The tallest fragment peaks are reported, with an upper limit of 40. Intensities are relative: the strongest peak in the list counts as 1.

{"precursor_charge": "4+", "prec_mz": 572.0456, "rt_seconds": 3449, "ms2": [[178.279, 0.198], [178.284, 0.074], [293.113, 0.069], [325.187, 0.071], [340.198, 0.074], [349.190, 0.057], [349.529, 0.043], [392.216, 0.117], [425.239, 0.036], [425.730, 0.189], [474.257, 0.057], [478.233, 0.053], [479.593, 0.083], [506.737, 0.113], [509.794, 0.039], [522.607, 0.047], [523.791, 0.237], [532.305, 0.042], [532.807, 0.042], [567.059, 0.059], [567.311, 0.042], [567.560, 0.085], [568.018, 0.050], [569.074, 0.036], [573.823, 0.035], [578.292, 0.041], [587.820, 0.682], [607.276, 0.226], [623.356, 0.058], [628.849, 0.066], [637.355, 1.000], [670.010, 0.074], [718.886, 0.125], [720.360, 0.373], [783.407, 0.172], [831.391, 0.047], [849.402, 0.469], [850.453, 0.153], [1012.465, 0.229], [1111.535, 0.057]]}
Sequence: RSLDHLQPVQVYELEEAMK (99%)
Modified residues: none | Mass error: +0.5 ppm | Share of listed intensity explained: 85% | Protein match: DNA mismatch repair protein MutS (mutS, P49849) | Measured neutral mass: 2284.153 Da
Peak labels: b11^2 637.36 | b10^2 587.82 | y7 849.40 | y6 720.36 | b9^2 523.79 | y8 1012.47 | y5 607.28 | b7^2 425.73 | b13^2 783.41 | b7 850.45 | b12^2 718.89 | b10^3 392.22 | y8^2 506.74 | b12^3 479.59 | b17^3 670.01 | b3-NH3 340.20 | internal-QPV 325.19 | internal-YE 293.11 | y3 349.19 | b8^2 474.26 | y9 1111.54 | y4 478.23 | b13^3 522.61 | y7-H2O 831.39 | b9^3 349.53 | b11^3 425.24

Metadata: The sample material stems from Bacillus subtilis subsp. subtilis str. 168. The sample: strain: 168; material: cells, soluble proteome; treatment: in-cell crosslinking with DSSO; extract: crosslinked peptides enriched by cation exchange and size exclusion chromatography. Protease for the digest: trypsin. What were the spectra measured on? Orbitrap Fusion Lumos.